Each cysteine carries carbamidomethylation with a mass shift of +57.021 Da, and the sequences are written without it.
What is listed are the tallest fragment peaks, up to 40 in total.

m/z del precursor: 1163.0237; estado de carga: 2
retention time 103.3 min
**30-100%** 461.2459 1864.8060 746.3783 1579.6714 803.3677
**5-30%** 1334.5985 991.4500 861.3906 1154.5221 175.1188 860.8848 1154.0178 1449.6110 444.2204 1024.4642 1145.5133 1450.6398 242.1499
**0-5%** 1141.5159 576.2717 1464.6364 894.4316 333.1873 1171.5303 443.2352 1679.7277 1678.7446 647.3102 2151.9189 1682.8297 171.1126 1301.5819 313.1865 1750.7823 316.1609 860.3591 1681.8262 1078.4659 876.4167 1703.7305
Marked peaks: 175.1188 = y1, 333.1873 = y3, 461.2459 = y4, 576.2717 = y5, 647.3102 = y6, 746.3783 = y7, 1024.4642 = y9, 1171.5303 = y10, 1334.5985 = y11, 1449.6110 = y12, 803.3677 = y13(2+), 860.8848 = y14(2+), 171.1126 = b2, 242.1499 = b3, 313.1865 = b4, 876.4167 = b8, 991.4500 = b9, 1154.5221 = b10, 1301.5819 = b11, 1464.6364 = b12, 1579.6714 = b13, 1678.7446 = b14, 1864.8060 = b16, 316.1609 = y3-NH3, 443.2352 = y4-H2O, 444.2204 = y4-NH3, 1703.7305 = y14-NH3, 1154.0178 = prec-H2O(2+), 861.3906 = y14(2+) 13C
Suggested sequence: AVAAYEDRDYFYDVADQGTR, probability 0.99
Mods: none; Precursor mass error: -0.7 ppm; Cleavages seen: 16 of 19; Protein match: Fe(3+)-pyochelin receptor (fptA, P42512); Taxon: Pseudomonas aeruginosa

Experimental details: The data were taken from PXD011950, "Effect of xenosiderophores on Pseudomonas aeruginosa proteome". Sample source (organism): Pseudomonas aeruginosa PAO1. Sample details: strain: PAO1; material: cell lysate; medium: iron-starvation medium. Digestion enzyme: trypsin. MS used: Q Exactive.